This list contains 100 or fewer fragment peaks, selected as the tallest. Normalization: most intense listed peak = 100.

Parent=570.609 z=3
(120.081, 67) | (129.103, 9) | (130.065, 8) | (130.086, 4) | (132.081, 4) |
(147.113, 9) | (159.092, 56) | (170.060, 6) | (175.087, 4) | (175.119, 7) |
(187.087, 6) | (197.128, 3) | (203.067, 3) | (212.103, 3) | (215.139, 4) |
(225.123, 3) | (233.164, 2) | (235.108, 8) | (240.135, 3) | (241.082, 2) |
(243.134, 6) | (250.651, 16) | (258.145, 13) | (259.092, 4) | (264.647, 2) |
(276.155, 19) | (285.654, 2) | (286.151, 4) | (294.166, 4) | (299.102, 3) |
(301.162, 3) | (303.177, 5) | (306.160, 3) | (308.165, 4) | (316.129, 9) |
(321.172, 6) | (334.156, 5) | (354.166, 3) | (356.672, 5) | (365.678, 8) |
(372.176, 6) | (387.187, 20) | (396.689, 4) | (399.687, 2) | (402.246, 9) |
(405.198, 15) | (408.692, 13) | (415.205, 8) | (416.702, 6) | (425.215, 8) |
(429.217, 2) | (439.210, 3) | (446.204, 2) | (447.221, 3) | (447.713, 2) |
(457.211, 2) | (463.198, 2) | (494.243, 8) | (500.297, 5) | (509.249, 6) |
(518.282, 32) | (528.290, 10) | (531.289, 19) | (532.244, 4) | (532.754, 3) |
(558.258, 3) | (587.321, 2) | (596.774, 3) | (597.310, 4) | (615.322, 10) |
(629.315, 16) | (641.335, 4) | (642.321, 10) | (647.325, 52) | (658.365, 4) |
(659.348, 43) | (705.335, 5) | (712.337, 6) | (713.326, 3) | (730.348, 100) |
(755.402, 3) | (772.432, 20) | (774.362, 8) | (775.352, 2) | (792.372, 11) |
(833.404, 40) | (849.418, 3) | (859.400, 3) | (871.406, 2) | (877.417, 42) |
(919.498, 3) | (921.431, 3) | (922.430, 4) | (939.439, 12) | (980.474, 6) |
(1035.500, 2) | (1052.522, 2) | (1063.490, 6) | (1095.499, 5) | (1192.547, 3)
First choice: SGRNLSDFWEIEEK
Probability: 99%
Modifications: none | Chemical formula: C75H112N20O26 | Theoretical neutral mass: 1708.8057 Da | Neutral mass: 1708.805 Da | Order not fixed by the main ion series: S1-R3
Explained peaks: 120.08 (imm(F)), 129.10 (y1-H2O+), 130.09 (y1-NH3+), 147.11 (y1+), 159.09 (imm(W)), 203.07 (internal SD), 215.14 (internal EI-CO), 225.12 (internal EI-H2O), 241.08 (internal EE-H2O), 243.13 (internal EI), 258.15 (y2-H2O+), 259.09 (internal EE), 264.65 (b5++), 276.16 (y2+), 301.16 (b3+), 306.16 (internal FW-CO), 308.17 (b6++), 316.13 (internal WE), 334.16 (internal FW), 354.17 (internal EIE-H2O), 356.67 (b7-H2O++), 365.68 (b7++), 372.18 (internal EIE), 387.19 (y3-H2O+), 405.20 (y3+), 408.69 (y6-NH3++), 415.21 (b4+), 429.22 (internal WEI), 439.21 (b8++), 463.20 (internal FWE), 500.30 (a5+), 518.28 (y4+), 528.29 (b5+), 558.26 (internal WEIE), 596.77 (b10++), 597.31 (b6-H2O+), 615.32 (b6+), 629.32 (y5-H2O+), 647.33 (y5+), 705.34 (y11++), 712.34 (b7-H2O+), 713.33 (b7-NH3+), 730.35 (b7+), 833.40 (y6+), 849.42 (a8+), 859.40 (b8-H2O+), 877.42 (b8+), 980.47 (y7+), 1035.50 (a9+), 1063.49 (b9+), 1095.50 (y8+), 1192.55 (b10+)

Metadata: The sample: run type: standard. Fragmentation was done with HCD. The sample consists of synthetic peptides.